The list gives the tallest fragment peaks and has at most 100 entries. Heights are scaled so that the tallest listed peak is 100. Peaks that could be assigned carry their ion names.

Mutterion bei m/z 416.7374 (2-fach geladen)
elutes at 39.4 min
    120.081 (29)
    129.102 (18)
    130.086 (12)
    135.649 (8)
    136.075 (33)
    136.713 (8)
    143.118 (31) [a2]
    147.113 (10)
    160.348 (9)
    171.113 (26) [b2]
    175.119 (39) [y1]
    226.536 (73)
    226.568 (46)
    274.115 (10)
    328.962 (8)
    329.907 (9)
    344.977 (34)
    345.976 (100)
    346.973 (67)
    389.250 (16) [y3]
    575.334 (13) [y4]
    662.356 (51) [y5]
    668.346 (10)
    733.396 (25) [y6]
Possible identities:
#1 VASWLTR (high)
PTMs: none
Elemental formula: C38H61N11O10
Theoretical neutral mass: 831.4603 Da
Mass error: -0.0 ppm
Cleavages seen: 5 of 6
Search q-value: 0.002
Protein match: GST N-terminal domain-containing protein (FOMPIDRAFT_1035256, S8FZQ2)
Position in protein: 199-205

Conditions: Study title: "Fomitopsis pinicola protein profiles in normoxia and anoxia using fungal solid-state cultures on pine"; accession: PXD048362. This one is from Fomitopsis pinicola. Proteolysis was carried out with trypsin. What were the spectra measured on? Orbitrap Exploris 480.